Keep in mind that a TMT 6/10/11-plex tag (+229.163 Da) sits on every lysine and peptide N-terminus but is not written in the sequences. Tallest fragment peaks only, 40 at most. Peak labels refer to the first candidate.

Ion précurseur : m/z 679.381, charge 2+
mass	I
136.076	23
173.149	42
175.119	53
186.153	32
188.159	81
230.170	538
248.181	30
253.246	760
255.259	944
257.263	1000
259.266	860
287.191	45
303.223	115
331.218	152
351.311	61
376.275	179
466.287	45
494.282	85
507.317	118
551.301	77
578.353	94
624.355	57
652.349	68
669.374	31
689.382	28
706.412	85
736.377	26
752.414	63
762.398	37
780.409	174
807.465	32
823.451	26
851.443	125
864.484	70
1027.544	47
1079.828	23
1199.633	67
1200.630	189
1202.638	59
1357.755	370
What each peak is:
230.170 whole tag
1357.755 parent
376.275 y1
780.409 b5
331.218 b1
851.443 b6
507.317 y2
303.223 a1
578.353 y3
494.282 b2
706.412 y4
551.301 b3
864.484 y6
652.349 b4
752.414 a5
624.355 a4
1027.544 y7
466.287 a2
762.398 b5-H2O
807.465 y5
689.382 y4-NH3
823.451 a6
136.076 Y immonium
Best match: TYGTQAMK, confident, 99%
Elemental formula: C54[13C]8H102N12[15N]2O17S
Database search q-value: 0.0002
Order taken from the database: none

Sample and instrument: Sample from Lathyrus oleraceus subsp. oleraceus. Conditions of this sample: material: seed protein isolate. Protein digestion was performed with trypsin. The peptides were measured on Q Exactive.